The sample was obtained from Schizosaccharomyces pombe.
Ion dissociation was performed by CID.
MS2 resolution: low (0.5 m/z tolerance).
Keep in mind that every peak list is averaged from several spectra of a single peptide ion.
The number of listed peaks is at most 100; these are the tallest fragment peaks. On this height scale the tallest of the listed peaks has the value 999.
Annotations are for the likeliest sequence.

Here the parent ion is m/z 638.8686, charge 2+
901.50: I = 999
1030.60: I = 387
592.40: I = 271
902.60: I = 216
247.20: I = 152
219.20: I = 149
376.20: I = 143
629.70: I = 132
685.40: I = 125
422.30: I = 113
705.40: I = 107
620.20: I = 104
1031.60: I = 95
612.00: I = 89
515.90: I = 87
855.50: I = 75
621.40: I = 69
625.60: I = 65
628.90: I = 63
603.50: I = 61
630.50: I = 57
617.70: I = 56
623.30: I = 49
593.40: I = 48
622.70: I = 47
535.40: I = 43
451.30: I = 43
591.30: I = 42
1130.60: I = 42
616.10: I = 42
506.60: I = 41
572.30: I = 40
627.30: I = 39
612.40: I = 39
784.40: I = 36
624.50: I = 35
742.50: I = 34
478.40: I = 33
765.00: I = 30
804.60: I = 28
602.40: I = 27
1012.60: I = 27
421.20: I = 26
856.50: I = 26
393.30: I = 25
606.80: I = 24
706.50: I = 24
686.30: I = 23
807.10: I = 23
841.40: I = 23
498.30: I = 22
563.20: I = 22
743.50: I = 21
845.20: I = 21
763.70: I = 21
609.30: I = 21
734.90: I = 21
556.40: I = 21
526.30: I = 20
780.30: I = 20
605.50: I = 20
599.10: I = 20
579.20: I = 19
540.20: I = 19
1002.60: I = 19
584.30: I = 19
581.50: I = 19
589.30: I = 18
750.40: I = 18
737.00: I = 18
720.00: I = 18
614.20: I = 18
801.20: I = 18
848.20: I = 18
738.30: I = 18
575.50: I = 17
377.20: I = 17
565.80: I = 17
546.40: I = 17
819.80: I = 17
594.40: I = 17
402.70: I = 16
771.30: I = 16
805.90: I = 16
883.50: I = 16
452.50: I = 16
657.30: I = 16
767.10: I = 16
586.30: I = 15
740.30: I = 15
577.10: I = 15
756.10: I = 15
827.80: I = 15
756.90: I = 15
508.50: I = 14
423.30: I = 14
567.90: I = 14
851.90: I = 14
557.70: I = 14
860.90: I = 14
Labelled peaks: y8 = 901.50 | y9 = 1030.60 | y5 = 592.40 | y8 13C = 902.60 | b2 = 247.20 | a2 = 219.20 | b3 = 376.20 | parent-H2O++ = 629.70 | b6 = 685.40 | y3 = 422.30 | y6 = 705.40 | y9 13C = 1031.60 | y9++ = 515.90 | b8 = 855.50 | y5 13C = 593.40 | y4 = 535.40 | y8++ = 451.30 | b10 = 1130.60 | b5 = 572.30 | b7 = 742.50 | y7 = 804.60 | y9-H2O = 1012.60 | b8 13C = 856.50 | y6 13C = 706.50 | b6 13C = 686.30 | b7 13C = 743.50 | b3 13C = 377.20 | y3 13C = 423.30
Candidates, best first:
1. FVEPVLGIFQK (confident, 99%)
Elemental formula: C63H97N13O15 | Explained intensity: 64% | Bonds covered: 8 of 10 | Residues the ladder does not order: F1-V2, F9-Q10